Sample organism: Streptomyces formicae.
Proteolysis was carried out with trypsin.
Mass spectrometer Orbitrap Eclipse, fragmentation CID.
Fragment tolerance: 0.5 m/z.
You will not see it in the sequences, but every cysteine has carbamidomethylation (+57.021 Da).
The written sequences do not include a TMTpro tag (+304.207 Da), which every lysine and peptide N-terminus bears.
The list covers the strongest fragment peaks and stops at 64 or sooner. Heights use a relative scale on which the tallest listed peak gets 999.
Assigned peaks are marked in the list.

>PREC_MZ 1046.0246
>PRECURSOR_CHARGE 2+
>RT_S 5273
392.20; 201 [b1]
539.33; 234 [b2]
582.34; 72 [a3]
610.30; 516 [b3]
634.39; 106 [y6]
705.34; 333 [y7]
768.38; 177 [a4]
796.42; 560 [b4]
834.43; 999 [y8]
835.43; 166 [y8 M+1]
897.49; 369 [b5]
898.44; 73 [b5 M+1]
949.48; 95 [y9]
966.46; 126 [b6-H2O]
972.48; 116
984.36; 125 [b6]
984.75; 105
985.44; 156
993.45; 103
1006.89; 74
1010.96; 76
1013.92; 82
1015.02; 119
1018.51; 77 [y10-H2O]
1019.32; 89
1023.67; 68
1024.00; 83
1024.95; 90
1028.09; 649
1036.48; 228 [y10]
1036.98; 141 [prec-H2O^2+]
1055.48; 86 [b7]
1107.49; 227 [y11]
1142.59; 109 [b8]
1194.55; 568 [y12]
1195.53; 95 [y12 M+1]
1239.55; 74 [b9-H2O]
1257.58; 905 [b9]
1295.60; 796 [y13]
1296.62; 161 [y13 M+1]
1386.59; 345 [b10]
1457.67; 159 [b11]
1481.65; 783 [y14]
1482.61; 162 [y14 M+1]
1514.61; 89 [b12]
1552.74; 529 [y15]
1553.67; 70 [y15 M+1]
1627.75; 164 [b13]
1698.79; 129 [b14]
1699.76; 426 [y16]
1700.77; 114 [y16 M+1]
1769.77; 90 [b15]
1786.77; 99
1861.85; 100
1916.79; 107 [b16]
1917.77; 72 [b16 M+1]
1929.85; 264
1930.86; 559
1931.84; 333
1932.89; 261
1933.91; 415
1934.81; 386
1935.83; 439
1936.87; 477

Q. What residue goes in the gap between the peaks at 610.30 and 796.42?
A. With a residue mass of 186.08, tryptophan (W) matches the gap of 186.12.

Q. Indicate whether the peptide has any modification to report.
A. No, nothing to report.

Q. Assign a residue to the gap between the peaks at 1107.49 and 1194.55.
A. The observed gap, 87.06, agrees with the residue mass of serine (S), 87.03.

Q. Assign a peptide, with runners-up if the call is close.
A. SFAWTSASDEAGLAAFR
Estimated probability: 99%

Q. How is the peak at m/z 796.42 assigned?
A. The peak at m/z 796.42 is assigned to b4, which represents the first 4 residues (SFAW), charge 1+.

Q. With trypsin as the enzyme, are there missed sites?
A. None were missed.

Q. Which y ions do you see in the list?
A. y6, y7, y8, y9, y10, y11, y12, y13, y14, y15 and y16.